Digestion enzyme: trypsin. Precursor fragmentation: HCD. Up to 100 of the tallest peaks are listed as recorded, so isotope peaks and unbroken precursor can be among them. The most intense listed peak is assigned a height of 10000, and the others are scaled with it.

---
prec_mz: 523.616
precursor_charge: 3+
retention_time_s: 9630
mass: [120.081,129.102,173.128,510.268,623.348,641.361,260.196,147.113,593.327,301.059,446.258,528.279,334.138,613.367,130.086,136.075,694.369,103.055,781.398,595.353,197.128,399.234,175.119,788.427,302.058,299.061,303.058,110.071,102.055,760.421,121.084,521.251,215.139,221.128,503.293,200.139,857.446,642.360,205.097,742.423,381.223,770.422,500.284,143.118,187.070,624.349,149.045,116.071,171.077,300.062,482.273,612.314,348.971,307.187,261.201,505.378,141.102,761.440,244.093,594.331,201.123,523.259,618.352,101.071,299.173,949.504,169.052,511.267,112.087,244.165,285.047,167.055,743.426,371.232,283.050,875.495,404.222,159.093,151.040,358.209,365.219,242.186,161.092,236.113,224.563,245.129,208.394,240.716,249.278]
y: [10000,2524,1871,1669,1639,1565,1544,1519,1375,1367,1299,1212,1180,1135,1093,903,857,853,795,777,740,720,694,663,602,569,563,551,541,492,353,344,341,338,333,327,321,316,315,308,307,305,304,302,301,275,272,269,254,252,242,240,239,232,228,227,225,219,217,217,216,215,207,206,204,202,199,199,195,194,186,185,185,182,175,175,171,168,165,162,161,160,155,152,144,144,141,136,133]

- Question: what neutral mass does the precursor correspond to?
  With 1.00728 as the proton mass, (m/z − 1.00728) × 3 = 1567.826 Da.

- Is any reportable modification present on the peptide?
  None.

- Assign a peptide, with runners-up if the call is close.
  EIRELFSTFGELK
ID confidence: 99%

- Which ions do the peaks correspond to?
  y1+ 147.113; y2+ 260.196; y4+ 446.258; y5+ 593.327; y6+ 694.369; y7+ 781.398; b3+ 399.234; b4+ 528.279; b5+ 641.361; b6+ 788.427; y1-H2O+ 129.102; y1-NH3+ 130.086; y2-H2O+ 242.186; y3-H2O+ 371.232; b3-H2O+ 381.223; b4-H2O+ 510.268; b5-H2O+ 623.348; b6-H2O+ 770.422; b7-H2O+ 857.446; a1+ 102.055; a2+ 215.139; a4+ 500.284; a5+ 613.367; int GE 187.070; int FG 205.097; int FGE 334.138; R-NH3 immonium 112.087; F immonium 120.081; F immonium M+1 121.084; y2+ M+1 261.201; b4-H2O+ M+1 511.267; y5+ M+1 594.331; b5-H2O+ M+1 624.349; b5+ M+1 642.360

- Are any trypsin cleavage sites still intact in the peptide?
  Yes: after R3 (1 in all).

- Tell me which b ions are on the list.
  b3, b4, b5 and b6.

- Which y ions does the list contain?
  y1, y2, y4, y5, y6 and y7.

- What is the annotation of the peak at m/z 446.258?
  For m/z 446.258, the assignment is y4+: the last 4 residues (GELK), charge 1+.